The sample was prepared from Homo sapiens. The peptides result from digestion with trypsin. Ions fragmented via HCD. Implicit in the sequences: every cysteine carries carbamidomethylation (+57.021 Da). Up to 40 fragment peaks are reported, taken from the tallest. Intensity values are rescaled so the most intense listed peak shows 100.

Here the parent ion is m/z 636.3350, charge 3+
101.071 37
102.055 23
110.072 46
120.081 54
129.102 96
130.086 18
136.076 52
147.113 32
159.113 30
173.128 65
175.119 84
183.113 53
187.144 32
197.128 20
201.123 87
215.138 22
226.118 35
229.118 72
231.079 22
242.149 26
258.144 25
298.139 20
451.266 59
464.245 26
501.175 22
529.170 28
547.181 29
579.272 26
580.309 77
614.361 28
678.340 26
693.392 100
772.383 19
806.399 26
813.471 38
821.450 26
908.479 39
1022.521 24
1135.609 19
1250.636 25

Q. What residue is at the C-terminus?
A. R, that is, arginine.

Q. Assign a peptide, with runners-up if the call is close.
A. LDSVNKDLNSQLEYLR
Confidence: high

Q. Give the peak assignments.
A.
y1 175.119
y3 451.266
y4 580.309
y5 693.392
y6 821.450
y7 908.479
y8 1022.521
y9 1135.609
y10 1250.636
b2 229.118
b7 772.383
b3-H2O 298.139
a2 201.123
internal QL 242.149
Imm-Q 101.071
Imm-E 102.055
Imm-Y 136.076

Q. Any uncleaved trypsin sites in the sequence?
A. It contains 1, located after K6.

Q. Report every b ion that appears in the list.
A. b2 and b7.

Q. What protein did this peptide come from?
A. Structural maintenance of chromosomes flexible hinge domain-containing protein 1 (SMCHD1, A6NHR9), residues 1919 to 1934.

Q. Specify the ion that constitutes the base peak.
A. Peak at m/z 693.392, assigned y5: the last 5 residues (LEYLR), charge 1+.